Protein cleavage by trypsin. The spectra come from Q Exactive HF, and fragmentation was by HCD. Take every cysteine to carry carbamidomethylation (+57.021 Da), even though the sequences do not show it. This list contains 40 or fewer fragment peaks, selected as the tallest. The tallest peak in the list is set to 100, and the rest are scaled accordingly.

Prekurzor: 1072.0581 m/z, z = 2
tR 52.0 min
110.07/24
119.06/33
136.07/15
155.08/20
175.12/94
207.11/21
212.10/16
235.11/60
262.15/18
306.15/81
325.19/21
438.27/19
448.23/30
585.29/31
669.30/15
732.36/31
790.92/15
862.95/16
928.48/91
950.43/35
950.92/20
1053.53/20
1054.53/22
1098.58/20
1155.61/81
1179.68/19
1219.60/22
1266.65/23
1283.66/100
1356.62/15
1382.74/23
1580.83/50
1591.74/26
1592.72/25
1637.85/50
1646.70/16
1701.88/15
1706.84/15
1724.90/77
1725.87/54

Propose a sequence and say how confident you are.
AYAISGPTVQGGLPVFHWSR
Confidence: high, 99%

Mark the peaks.
  1283.66 y11
  175.12 y1
  928.48 y7
  306.15 b3
  1155.61 y10
  1724.90 y16
  235.11 b2
  1580.83 y14
  1637.85 y15
  585.29 y4
  732.36 y5
  448.23 y3
  110.07 immonium H
  1266.65 y11-NH3
  1382.74 y12
  207.11 a2
  155.08 GP internal
  1098.58 y9
  262.15 y2
  862.95 y16 2+
  136.07 immonium Y
  790.92 y14 2+